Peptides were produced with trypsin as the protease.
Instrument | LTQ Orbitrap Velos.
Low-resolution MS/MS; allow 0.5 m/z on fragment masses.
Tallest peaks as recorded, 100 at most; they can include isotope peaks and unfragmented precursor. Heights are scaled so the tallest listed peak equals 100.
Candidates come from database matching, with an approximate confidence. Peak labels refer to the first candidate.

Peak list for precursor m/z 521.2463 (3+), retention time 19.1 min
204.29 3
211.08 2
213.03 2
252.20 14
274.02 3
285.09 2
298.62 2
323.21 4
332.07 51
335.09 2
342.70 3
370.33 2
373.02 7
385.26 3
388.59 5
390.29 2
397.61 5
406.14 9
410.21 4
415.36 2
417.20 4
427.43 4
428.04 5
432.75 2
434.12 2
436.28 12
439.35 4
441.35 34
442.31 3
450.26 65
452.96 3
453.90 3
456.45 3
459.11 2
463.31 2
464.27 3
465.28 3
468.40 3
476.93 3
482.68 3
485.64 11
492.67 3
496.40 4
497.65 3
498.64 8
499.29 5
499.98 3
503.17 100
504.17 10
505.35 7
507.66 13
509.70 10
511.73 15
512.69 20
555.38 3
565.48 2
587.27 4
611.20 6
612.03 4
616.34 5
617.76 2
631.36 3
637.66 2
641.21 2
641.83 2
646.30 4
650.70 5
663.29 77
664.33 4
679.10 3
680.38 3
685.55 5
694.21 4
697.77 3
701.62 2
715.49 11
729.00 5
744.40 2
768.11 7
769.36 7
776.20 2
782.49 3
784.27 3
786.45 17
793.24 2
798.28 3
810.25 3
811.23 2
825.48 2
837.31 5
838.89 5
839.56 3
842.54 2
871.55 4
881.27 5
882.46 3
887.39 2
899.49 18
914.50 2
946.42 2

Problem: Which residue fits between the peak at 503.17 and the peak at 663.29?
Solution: The gap is 160.12, which matches cysteine (C) with carbamidomethylation, residue mass 160.03.

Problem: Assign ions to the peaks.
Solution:
mz,ion
335.09,y2
406.14,y3
503.17,y4
663.29,y5
332.07,y5++
786.45,b7
899.49,b8
450.26,b8++
441.35,b8-H2O++
252.20,b2-H2O or y4++
504.17,y4 isotope
664.33,y5 isotope

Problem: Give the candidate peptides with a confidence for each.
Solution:
1) IRTDENGLC[Carbamidomethyl]PAC[Carbamidomethyl]R (almost certain)

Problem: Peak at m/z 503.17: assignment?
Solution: It is y4 at m/z 503.17: the last 4 residues (PACR), charge 1+.

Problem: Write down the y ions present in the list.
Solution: y2, y3, y4 and y5.

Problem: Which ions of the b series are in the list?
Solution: b7 and b8.